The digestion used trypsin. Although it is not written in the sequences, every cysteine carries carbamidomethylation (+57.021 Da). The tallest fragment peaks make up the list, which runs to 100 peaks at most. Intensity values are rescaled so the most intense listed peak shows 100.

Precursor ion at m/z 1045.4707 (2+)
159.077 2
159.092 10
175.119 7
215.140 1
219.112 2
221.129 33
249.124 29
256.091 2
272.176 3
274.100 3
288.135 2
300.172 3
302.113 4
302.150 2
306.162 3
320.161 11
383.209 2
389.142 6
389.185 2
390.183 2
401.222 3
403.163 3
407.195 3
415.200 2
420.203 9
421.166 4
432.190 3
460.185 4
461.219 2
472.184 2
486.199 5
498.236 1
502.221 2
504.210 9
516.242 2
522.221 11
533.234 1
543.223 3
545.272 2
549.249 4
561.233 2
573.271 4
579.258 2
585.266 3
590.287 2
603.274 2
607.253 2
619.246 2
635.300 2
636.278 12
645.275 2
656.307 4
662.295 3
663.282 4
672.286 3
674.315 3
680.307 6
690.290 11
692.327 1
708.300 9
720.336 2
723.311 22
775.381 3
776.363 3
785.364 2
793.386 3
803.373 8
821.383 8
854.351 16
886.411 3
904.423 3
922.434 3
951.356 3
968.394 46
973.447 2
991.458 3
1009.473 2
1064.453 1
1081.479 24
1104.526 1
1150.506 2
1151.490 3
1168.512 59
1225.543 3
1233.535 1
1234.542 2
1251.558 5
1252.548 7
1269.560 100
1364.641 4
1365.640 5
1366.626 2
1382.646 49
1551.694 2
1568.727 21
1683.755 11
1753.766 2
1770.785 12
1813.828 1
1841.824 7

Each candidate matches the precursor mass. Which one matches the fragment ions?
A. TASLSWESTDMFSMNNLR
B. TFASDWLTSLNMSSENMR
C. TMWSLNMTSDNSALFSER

B, peptide TFASDWLTSLNMSSENMR. Matched ions (b and y): 1 for A, 24 for B and 1 for C.

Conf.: firm
Peak assignments:
- int. AS, 159.08
- immonium W, 159.09
- y1, 175.12
- int. LT, 215.14
- int. FA, 219.11
- a2, 221.13
- b2, 249.12
- int. WL-28, 272.18
- int. WL, 300.17
- int. DW, 302.11
- b3-18, 302.15
- y2, 306.16
- b3, 320.16
- int. WLT-18, 383.21
- b4-18, 389.19
- int. WLT, 401.22
- b4, 407.20
- int. DWL, 415.20
- y3, 420.20
- int. ASDW, 460.19
- b5-18, 504.21
- b5, 522.22
- y4, 549.25
- y5, 636.28
- a6, 680.31
- b6-18, 690.29
- b6, 708.30
- y6, 723.31
- a7, 793.39
- b7-18, 803.37
- b7, 821.38
- y7, 854.35
- b8-18, 904.42
- b8, 922.43
- y8, 968.39
- b9-18, 991.46
- b9, 1009.47
- y9-17, 1064.45
- y9, 1081.48
- y10-18, 1150.51
- y10-17, 1151.49
- y10, 1168.51
- y11-18, 1251.56
- y11, 1269.56
- y12-18, 1364.64
- y12-18 M+1, 1365.64
- y12, 1382.65
- y13-17, 1551.69
- y13, 1568.73
- y14, 1683.76
- y15-17, 1753.77
- y15, 1770.79
- y16, 1841.82